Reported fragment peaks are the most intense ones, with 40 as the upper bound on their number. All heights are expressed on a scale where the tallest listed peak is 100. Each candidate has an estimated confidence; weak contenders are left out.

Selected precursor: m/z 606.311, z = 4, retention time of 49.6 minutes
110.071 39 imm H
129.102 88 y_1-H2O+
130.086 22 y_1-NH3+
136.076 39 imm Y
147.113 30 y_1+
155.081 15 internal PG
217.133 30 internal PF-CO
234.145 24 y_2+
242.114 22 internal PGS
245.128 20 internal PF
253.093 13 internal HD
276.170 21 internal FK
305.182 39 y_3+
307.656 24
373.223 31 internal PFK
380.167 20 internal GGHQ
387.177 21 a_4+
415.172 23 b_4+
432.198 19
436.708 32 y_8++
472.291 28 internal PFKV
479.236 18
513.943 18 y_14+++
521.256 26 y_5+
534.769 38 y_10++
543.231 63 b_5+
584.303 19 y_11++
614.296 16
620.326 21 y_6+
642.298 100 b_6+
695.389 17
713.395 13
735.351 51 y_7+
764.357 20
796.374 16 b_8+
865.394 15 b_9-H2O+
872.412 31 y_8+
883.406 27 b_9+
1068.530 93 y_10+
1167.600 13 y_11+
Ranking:
#1 YGGHQVPGSPFKVPVHDVTDASK 99%
PTMs: none
Theoretical neutral mass: 2421.2077 Da
Matched intensity: 90%
Bond coverage: 14 of 22
Protein: Filamin-A (FLNA, P21333)
Protein's organism: Homo sapiens
Neutral mass: 2421.215 Da

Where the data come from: Sampled organism(s): Homo sapiens. Fragmentation: HCD.